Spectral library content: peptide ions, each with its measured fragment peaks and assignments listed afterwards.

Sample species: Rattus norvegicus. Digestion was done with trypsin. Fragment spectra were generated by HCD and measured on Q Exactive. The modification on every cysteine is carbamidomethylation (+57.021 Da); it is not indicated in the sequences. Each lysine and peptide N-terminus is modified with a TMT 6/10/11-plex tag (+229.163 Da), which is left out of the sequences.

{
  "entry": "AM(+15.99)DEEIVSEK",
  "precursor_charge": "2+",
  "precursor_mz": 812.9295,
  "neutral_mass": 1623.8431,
  "mass_to_charge": [110.071, 175.119, 230.170, 232.141, 238.741, 273.212, 301.208, 376.275, 384.244, 400.175, 400.274, 400.445, 400.470, 400.728, 444.276, 445.260, 499.271, 499.344, 505.318, 563.267, 592.350, 600.322, 628.312, 652.320, 691.419, 692.313, 715.916, 729.360, 742.466, 744.916, 757.358, 771.922, 772.370, 780.930, 780.994, 804.500, 805.414, 821.353, 842.443, 870.438, 933.539, 969.510, 987.555, 1033.504, 1056.545, 1062.590, 1177.608, 1185.569, 1203.589, 1260.649, 1303.649, 1331.677, 1385.701, 1402.725, 1403.721, 1405.739, 1406.736, 1470.722],
  "I": [2, 3, 27, 1, 1, 7, 8, 12, 2, 1, 2, 4, 2, 1, 1, 6, 12, 3, 5, 4, 12, 1, 3, 1, 8, 1, 4, 3, 3, 1, 8, 4, 1, 100, 1, 3, 3, 4, 1, 8, 3, 6, 5, 1, 1, 8, 1, 1, 1, 5, 1, 4, 1, 5, 11, 6, 6, 1],
  "ann": ["", "", "whole tag", "", "", "a1", "b1", "y1", "b2-CH4SO", "", "", "", "", "", "", "", "b3-CH4SO", "", "y2", "b3", "y3", "", "b4-CH4SO", "", "y4", "b4", "", "", "", "", "b5-CH4SO", "", "", "p-CH4SO++", "", "y5", "", "b5", "", "b6-CH4SO", "y6", "b7-CH4SO", "", "b7", "b8-CH4SO", "y7", "y8", "", "", "y9-CH4SO", "", "", "", "", "", "", "", ""]
}
Certainty: 99%

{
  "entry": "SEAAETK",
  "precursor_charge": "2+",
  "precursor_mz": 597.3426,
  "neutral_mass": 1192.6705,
  "mass_to_charge": [110.071, 115.058, 115.062, 115.169, 115.173, 115.280, 115.392, 115.396, 115.503, 156.123, 163.695, 173.149, 175.156, 176.160, 186.153, 188.160, 200.103, 201.196, 229.167, 230.170, 248.181, 289.207, 313.244, 317.202, 319.197, 330.270, 376.239, 376.275, 400.241, 400.738, 418.250, 428.233, 433.296, 446.245, 477.323, 489.286, 517.282, 519.278, 525.306, 560.323, 562.298, 562.340, 565.289, 575.331, 582.338, 588.319, 588.838, 590.310, 606.366, 677.401, 689.365, 708.361, 717.361, 720.347, 748.439, 774.377, 790.414, 818.407, 836.419, 877.483, 879.421, 946.501, 964.514, 1017.538, 1018.535, 1021.543, 1035.550, 1036.550, 1036.664, 1038.559, 1039.559, 1067.558],
  "I": [6, 2, 2, 3, 2, 1, 1, 1, 1, 1, 1, 6, 5, 7, 7, 7, 1, 1, 1, 100, 2, 10, 1, 19, 1, 2, 1, 29, 1, 3, 12, 1, 2, 41, 36, 7, 24, 1, 1, 4, 1, 1, 2, 6, 4, 28, 2, 1, 17, 19, 6, 1, 39, 1, 26, 1, 2, 13, 12, 15, 2, 1, 23, 6, 12, 7, 50, 79, 2, 45, 48, 1],
  "ann": ["", "", "", "", "", "", "", "", "", "", "", "", "", "", "", "", "", "", "", "whole tag", "", "a1", "", "b1", "", "", "", "y1", "", "", "a2", "b2-H2O", "", "b2", "y2", "a3", "b3", "", "", "a4", "", "", "", "", "", "b4", "", "", "y3", "y4", "a5", "", "b5", "", "y5", "", "a6", "b6", "", "y6", "", "", "", "", "", "", "", "", "", "", "", ""]
}
Certainty: 99%

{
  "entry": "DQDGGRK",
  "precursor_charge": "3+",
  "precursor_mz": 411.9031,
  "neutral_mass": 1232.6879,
  "mass_to_charge": [101.071, 110.071, 112.087, 113.071, 115.050, 115.087, 134.076, 140.082, 157.125, 158.092, 162.998, 172.108, 173.149, 175.119, 186.153, 188.159, 197.103, 223.001, 223.134, 224.005, 227.067, 229.167, 230.170, 237.168, 238.968, 244.093, 247.197, 248.180, 254.124, 258.179, 265.678, 271.151, 272.134, 273.212, 282.634, 286.689, 289.162, 294.189, 294.645, 295.202, 306.194, 313.244, 315.200, 323.713, 330.270, 345.197, 362.224, 372.714, 376.275, 381.227, 386.217, 386.260, 417.257, 429.716, 436.250, 436.743, 438.722, 445.257, 473.255, 473.328, 474.277, 488.294, 489.294, 490.289, 491.304, 492.301, 494.257, 502.770, 515.350, 516.298, 529.776, 530.276, 531.281, 532.246, 538.288, 538.788, 539.793, 540.292, 554.792, 571.253, 572.372, 588.282, 629.393, 645.303, 674.330, 684.315, 702.326, 719.362, 721.322, 722.319, 732.376, 734.387, 735.387, 744.419, 906.433, 917.445, 919.444, 921.443, 923.462, 925.457],
  "I": [2, 1, 3, 2, 3, 4, 2, 1, 2, 3, 2, 1, 3, 4, 3, 2, 2, 2, 2, 2, 1, 1, 65, 4, 2, 1, 1, 2, 4, 10, 1, 2, 2, 3, 2, 3, 18, 3, 4, 1, 3, 3, 4, 100, 2, 21, 6, 2, 28, 2, 2, 2, 2, 3, 2, 3, 53, 24, 15, 2, 2, 3, 5, 3, 6, 10, 2, 9, 5, 7, 3, 3, 7, 3, 11, 18, 21, 31, 1, 2, 6, 47, 6, 5, 2, 2, 5, 2, 2, 3, 1, 2, 2, 2, 2, 3, 3, 2, 4, 5],
  "ann": ["Q immonium", "", "R-NH3 immonium", "", "int GG", "", "", "", "", "", "", "", "", "", "", "", "", "", "", "", "", "", "whole tag", "", "", "int QD", "", "", "", "y2-NH3++", "", "int GGR", "", "", "", "y3-NH3++", "", "", "", "y3++", "", "", "y4-NH3++", "y4++", "", "b1", "", "y5-NH3++", "y1", "y5++", "", "", "", "b6++", "y6-H2O++", "y6-NH3++", "", "y6++", "b2", "", "", "", "", "", "", "", "", "", "y2-NH3", "", "", "", "", "", "", "", "", "", "", "b3-NH3", "y3-NH3", "b3", "y4-NH3", "b4", "a5", "b5-H2O", "b5", "", "", "", "", "", "", "y5-NH3", "", "", "", "", "", ""]
}
Certainty: 99%

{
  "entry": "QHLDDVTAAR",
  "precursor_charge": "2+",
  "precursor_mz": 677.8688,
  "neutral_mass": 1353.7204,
  "mass_to_charge": [110.071, 117.066, 136.062, 155.081, 155.126, 156.077, 156.123, 158.092, 172.072, 173.149, 175.119, 175.535, 176.160, 186.153, 200.902, 214.083, 225.050, 227.102, 229.166, 230.170, 232.277, 242.077, 244.093, 247.196, 252.098, 257.171, 259.103, 271.196, 273.134, 284.124, 300.166, 313.242, 316.127, 323.133, 330.233, 335.135, 341.145, 350.145, 350.209, 358.229, 368.157, 376.275, 381.139, 386.259, 398.167, 400.669, 400.712, 400.901, 400.946, 400.983, 401.008, 401.029, 401.199, 401.239, 401.268, 407.231, 419.716, 463.237, 473.326, 474.513, 476.294, 477.171, 483.746, 495.286, 497.200, 502.269, 510.769, 513.334, 517.308, 519.772, 520.279, 528.778, 540.278, 548.790, 566.255, 588.291, 594.216, 594.355, 597.299, 611.293, 619.319, 632.335, 647.338, 647.860, 669.352, 699.412, 723.395, 747.364, 813.453, 838.423, 860.445, 937.490, 997.494, 1039.546, 1070.075, 1138.550, 1187.692, 1196.595, 1197.595, 1199.598],
  "I": [17, 18, 3, 10, 3, 3, 3, 4, 22, 4, 28, 3, 6, 4, 3, 13, 3, 6, 4, 76, 3, 4, 3, 3, 4, 4, 17, 5, 4, 4, 4, 3, 3, 5, 12, 3, 6, 3, 10, 20, 6, 96, 4, 3, 3, 3, 5, 3, 14, 13, 14, 5, 3, 3, 6, 11, 12, 3, 5, 3, 7, 3, 3, 6, 4, 4, 13, 100, 26, 4, 16, 3, 4, 17, 3, 3, 6, 40, 4, 4, 4, 20, 4, 4, 4, 26, 7, 6, 11, 12, 7, 5, 14, 11, 3, 4, 5, 13, 15, 19],
  "ann": ["H immonium", "", "", "", "", "", "", "y1-NH3", "", "", "y1", "", "", "", "", "", "", "", "", "whole tag", "", "", "", "", "", "", "", "", "", "", "y3-NH3", "", "", "", "a1", "", "", "", "", "b1", "", "", "", "", "", "", "", "", "", "", "", "", "", "", "", "", "b5++", "", "", "", "", "", "", "b2", "", "", "b7-H2O++", "", "y5", "b7++", "", "", "", "", "", "", "", "", "", "", "", "y6", "", "", "p-NH3++", "", "b4", "y7", "", "b5", "y8", "b6", "y9", "", "", "", "", "", "", ""]
}
Certainty: 99%

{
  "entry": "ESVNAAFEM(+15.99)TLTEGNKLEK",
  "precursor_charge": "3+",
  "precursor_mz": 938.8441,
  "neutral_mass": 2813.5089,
  "mass_to_charge": [104.514, 112.521, 113.015, 114.632, 120.081, 122.501, 125.010, 125.864, 141.862, 142.445, 144.371, 156.730, 157.084, 165.857, 172.562, 176.158, 178.225, 178.234, 186.152, 188.159, 198.352, 213.087, 219.060, 230.170, 248.992, 331.218, 359.213, 366.642, 369.381, 376.275, 401.717, 418.247, 446.244, 452.693, 473.252, 473.327, 499.308, 505.319, 517.318, 527.301, 545.312, 545.356, 550.076, 573.865, 586.260, 618.402, 631.362, 638.385, 650.765, 655.570, 659.354, 689.408, 702.400, 730.393, 745.453, 773.437, 799.957, 801.429, 902.021, 911.839, 917.509, 917.846, 920.507, 933.837, 936.583, 948.497, 975.546, 975.659, 988.447, 989.594, 1011.570, 1049.552, 1077.539, 1146.725, 1166.646, 1275.770, 1297.202, 1298.704, 1376.806, 1453.379, 1836.563],
  "I": [3, 3, 3, 3, 22, 3, 3, 4, 4, 4, 4, 4, 4, 4, 4, 5, 93, 42, 8, 8, 5, 6, 5, 100, 5, 11, 37, 7, 6, 28, 6, 6, 40, 5, 5, 8, 5, 20, 21, 6, 22, 7, 5, 26, 6, 21, 7, 7, 6, 5, 62, 8, 8, 63, 31, 7, 8, 84, 7, 7, 10, 77, 18, 9, 6, 39, 9, 8, 6, 7, 7, 7, 26, 18, 8, 8, 7, 22, 10, 7, 6],
  "ann": ["", "", "", "", "F immonium", "", "", "", "", "", "", "", "", "", "", "", "", "", "", "", "", "", "", "whole tag", "", "a1", "b1", "", "", "y1", "", "a2", "b2", "", "", "", "", "y2", "a3", "b3-H2O", "b3", "y5++", "", "y6++", "", "y3", "a4", "y7++", "", "", "b4", "", "a5", "b5", "y9++", "a6", "", "b6", "", "", "p-CH4SO+++", "", "a7", "", "", "b7", "", "y4", "", "", "", "a8", "b8", "y6", "", "y7", "", "", "y8", "", ""]
}
Certainty: 99%